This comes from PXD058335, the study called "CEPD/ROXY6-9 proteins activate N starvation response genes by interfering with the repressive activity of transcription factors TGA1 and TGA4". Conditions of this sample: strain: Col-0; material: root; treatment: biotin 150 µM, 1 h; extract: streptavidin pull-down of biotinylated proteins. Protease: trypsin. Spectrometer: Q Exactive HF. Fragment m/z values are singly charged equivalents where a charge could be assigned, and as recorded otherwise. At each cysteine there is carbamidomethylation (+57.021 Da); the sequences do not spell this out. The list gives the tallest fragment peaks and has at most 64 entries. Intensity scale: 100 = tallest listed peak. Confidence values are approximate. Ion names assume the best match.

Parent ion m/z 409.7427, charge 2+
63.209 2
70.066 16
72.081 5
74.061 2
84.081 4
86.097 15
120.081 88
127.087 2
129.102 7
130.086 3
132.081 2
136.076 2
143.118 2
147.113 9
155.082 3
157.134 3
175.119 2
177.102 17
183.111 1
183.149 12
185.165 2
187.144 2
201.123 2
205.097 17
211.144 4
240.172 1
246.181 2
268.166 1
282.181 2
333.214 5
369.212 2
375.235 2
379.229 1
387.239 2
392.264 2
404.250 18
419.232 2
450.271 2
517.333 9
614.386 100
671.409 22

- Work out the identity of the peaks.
  147.113	y1 +K
246.181	y2 +V
333.214	y3 +S
404.250	y4 +A
517.333	y5 +I
614.386	y6 +P
671.409	y7 +G
205.097	b2 +FG
129.102	y1-H2O
130.086	y1-NH3
177.102	a2
127.087	GP-CO internal
155.082	GP internal
183.149	PI-CO internal
211.144	PI internal
268.166	GPI internal
282.181	PIA internal
369.212	PIAS internal
70.066	imm P
72.081	imm V
84.081	imm K-NH3
86.097	imm L/I
120.081	imm F

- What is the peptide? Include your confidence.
  FGPIASVK (confidence 0.99)

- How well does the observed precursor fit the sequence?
  Theoretical m/z 409.7422; mass error +1.3 ppm.

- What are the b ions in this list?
  b2.

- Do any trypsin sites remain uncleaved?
  Missed sites: 0.

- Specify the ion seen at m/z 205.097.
  Peak at m/z 205.097, assigned b2: the first 2 residues (FG), charge 1+.